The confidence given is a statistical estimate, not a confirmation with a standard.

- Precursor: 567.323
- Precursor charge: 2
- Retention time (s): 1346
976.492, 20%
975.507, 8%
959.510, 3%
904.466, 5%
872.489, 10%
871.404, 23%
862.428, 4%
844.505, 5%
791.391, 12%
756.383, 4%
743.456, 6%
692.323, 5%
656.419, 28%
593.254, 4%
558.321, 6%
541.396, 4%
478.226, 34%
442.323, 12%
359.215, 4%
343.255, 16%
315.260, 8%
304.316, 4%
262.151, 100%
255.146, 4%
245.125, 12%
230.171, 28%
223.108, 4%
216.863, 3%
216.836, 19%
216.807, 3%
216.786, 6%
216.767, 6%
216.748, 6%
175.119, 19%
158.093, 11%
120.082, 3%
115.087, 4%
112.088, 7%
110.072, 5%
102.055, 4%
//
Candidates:
#1 [TMT6plex]-IVVDSESR (very high)
Molecular formula: C45[13C]4H85N12[15N]O17
Calculated mass: 1132.6291 Da
Matched intensity: 71%
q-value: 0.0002
Precursor neutral mass: 1132.631 Da
Order not fixed by the main ion series: none
Labelled peaks: immonium E = 102.055 | immonium R-NH3 = 112.088 | y1-NH3 = 158.093 | y1 = 175.119 | cleaved tag = 230.171 | y2-NH3 = 245.125 | y2 = 262.151 | a1 = 315.260 | b1 = 343.255 | b2 = 442.323 | y4 = 478.226 | b3 = 541.396 | precursor-H2O^2 = 558.321 | y5 = 593.254 | b4 = 656.419 | y6 = 692.323 | b5 = 743.456 | y7 = 791.391 | a6 = 844.505 | b6 = 872.489

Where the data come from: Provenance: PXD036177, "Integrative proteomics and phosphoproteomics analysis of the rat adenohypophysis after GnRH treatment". The origin of the sample is Rattus norvegicus. Conditions of this sample: material: adenohypophysis; multiplexed conditions: negative control and GnRH (gonadorelin) treated. The protease used was trypsin. Fragmentation by HCD; spectra measured on Q Exactive HF.